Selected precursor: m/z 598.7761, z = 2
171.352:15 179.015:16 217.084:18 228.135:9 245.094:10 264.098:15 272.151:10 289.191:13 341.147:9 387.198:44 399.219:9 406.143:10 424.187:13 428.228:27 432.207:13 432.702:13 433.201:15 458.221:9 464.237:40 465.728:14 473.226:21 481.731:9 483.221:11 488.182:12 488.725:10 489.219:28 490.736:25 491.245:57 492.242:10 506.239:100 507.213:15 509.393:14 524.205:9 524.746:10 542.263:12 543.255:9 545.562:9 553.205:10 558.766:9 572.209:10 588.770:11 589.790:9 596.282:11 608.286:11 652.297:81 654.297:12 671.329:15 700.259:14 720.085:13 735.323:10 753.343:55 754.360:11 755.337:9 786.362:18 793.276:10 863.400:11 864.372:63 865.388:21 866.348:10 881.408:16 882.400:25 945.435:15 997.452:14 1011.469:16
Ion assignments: 464.237 is y(4); 652.297 is y(6) +GM; 753.343 is y(7) +T; 881.408 is y(8) +Q; 490.736 is y(9)++ +V; 217.084 is b(2) +DT; 735.323 is y(7)-H2O; 863.400 is y(8)-H2O; 864.372 is y(8)-NH3; 432.207 is y(8)-H2O++; 481.731 is y(9)-H2O++
Best hit: DTVQTGMDTTK
Confidence in the match: confident, 99%
Other possibilities: none close
Mods: none
Chemical formula: C47H81N13O21S
Monoisotopic mass: 1195.5391 Da
Error: -1.2 ppm
Intensity explained: 29%
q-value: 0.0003

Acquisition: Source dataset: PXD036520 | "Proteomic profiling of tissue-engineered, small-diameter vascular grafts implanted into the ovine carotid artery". Sample source (organism): Ovis aries. Enzymatic digestion was performed using trypsin. The mass spectrometer was timsTOF Pro.